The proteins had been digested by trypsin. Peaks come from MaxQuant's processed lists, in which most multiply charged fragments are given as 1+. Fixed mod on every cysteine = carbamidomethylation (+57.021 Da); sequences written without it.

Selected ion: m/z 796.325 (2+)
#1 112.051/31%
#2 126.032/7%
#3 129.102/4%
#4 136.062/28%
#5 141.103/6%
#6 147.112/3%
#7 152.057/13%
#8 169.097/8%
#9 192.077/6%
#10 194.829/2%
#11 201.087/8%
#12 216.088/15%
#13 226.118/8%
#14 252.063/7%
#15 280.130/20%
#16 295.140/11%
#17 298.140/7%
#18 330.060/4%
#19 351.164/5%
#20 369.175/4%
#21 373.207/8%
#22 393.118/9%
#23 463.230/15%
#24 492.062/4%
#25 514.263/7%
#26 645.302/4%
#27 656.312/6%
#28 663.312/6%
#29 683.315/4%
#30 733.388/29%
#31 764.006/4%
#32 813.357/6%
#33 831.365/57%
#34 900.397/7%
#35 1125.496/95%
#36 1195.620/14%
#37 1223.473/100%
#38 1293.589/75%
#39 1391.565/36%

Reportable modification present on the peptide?
Yes. Mods: phosphorylation on S7 and phosphorylation on S11.

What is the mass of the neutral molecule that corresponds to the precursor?
1590.635 Da, from (m/z − 1.00728) × 2.

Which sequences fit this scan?
#1 EAPAPQS(ph)PPPS(ph)PEK 99%

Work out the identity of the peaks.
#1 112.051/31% ?
#2 126.032/7% ?
#3 129.102/4% y1-18
#4 136.062/28% ?
#5 141.103/6% internal-AP-28
#6 147.112/3% y1
#7 152.057/13% ?
#8 169.097/8% internal-AP
#9 192.077/6% ?
#10 194.829/2% ?
#11 201.087/8% b2
#12 216.088/15% ?
#13 226.118/8% internal-PQ
#14 252.063/7% ?
#15 280.130/20% b3-18
#16 295.140/11% ?
#17 298.140/7% b3
#18 330.060/4% ?
#19 351.164/5% b4-18
#20 369.175/4% b4
#21 373.207/8% y3
#22 393.118/9% internal-PQS(ph)
#23 463.230/15% ?
#24 492.062/4% ?
#25 514.263/7% ?
#26 645.302/4% ?
#27 656.312/6% ?
#28 663.312/6% b7-98
#29 683.315/4% ?
#30 733.388/29% y7-98
#31 764.006/4% ?
#32 813.357/6% y7-18
#33 831.365/57% y7
#34 900.397/7% ?
#35 1125.496/95% y10-98
#36 1195.620/14% ?
#37 1223.473/100% y10
#38 1293.589/75% y12-98
#39 1391.565/36% y12